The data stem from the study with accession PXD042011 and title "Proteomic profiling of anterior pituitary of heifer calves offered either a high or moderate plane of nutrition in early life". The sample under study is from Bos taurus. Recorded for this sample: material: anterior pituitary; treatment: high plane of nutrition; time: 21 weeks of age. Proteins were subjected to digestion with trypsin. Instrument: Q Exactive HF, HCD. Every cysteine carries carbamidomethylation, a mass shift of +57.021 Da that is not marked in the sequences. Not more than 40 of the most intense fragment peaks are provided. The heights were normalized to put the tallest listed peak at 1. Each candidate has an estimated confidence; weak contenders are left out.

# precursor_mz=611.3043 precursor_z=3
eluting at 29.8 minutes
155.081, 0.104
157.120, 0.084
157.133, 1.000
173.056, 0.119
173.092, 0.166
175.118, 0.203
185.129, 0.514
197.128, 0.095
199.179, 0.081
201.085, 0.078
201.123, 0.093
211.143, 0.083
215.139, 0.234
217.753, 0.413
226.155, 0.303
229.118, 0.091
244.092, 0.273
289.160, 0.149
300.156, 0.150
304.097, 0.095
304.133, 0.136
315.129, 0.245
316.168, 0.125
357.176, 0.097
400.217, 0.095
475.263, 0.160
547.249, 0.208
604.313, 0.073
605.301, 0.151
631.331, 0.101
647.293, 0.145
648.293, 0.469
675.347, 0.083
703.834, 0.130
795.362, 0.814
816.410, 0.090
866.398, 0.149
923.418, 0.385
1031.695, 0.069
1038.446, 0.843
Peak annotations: 175.118 = y1 +R, 631.331 = y5, 316.168 = y5^2+, 647.293 = y11^2+, 703.834 = y12^2+ +I, 816.410 = y14^2+ +PK, 201.085 = b2 +EA, 173.092 = a2, 605.301 = prec-H2O^3+
Assignment: EAPKIEMSSLDGENRR
Est. probability: 90%
Chemical formula: C74H126N24O28S
Precursor mass error: +0.9 ppm
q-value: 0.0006
Protein match: Nidogen-2 (NID2, A7E306)
Species: Bos taurus
Probable co-eluting peptide: ALDGAFTEENR, charge 2, m/z 611.79; its peaks: 185.129 = b2, 289.160 = y2, 300.156 = b3, 357.176 = b4, 547.249 = y4, 648.293 = y5, 795.362 = y6, 866.398 = y7, 923.418 = y8, 1038.446 = y9